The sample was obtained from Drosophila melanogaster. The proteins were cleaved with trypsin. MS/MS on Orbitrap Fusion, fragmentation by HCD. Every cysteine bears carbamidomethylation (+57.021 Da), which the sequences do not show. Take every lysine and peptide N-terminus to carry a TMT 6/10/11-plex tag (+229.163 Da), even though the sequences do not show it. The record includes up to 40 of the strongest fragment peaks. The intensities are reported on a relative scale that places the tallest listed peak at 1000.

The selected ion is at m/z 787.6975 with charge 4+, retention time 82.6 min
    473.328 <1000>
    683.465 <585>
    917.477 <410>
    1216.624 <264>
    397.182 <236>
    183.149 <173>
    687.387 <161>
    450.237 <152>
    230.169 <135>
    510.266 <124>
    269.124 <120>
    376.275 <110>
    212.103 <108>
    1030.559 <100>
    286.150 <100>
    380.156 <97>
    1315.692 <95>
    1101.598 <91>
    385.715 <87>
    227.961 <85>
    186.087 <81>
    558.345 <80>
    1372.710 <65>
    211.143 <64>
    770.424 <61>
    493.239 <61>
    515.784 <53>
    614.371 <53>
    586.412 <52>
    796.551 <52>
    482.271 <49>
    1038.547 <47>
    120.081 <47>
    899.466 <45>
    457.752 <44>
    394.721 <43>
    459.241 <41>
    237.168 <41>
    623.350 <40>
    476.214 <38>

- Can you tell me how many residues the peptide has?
  The peptide is 26 residues long.

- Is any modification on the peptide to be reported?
  No.

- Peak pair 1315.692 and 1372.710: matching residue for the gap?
  The residue matching the gap of 57.018 is glycine (G), residue mass 57.021.

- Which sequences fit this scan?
  SLGAETELADVGQQTLPNGQIIPLPK
Conf.: 99%

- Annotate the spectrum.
  183.149 (int. LP-CO) | 186.087 (int. GQ) | 211.143 (int. LP) | 212.103 (int. PN) | 230.169 (intact tag) | 237.168 (y(2)++) | 269.124 (int. PNG) | 376.275 (y(1)+) | 397.182 (int. PNGQ) | 473.328 (y(2)+) | 510.266 (int. PNGQI) | 558.345 (b(4)+) | 586.412 (y(3)+) | 623.350 (int. PNGQII) | 683.465 (y(4)+) | 687.387 (b(5)+) | 770.424 (b(6)-H2O+) | 796.551 (y(5)+) | 899.466 (b(7)-H2O+) | 917.477 (b(7)+) | 1030.559 (b(8)+) | 1101.598 (b(9)+) | 1216.624 (b(10)+) | 1315.692 (b(11)+) | 1372.710 (b(12)+)

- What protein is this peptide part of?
  Carnosine dipeptidase 2, isoform A (Cndp2, Q8MT58), residues 58 to 83.

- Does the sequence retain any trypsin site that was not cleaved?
  Zero.

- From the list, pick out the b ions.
  b4, b5, b7, b8, b9, b10, b11 and b12.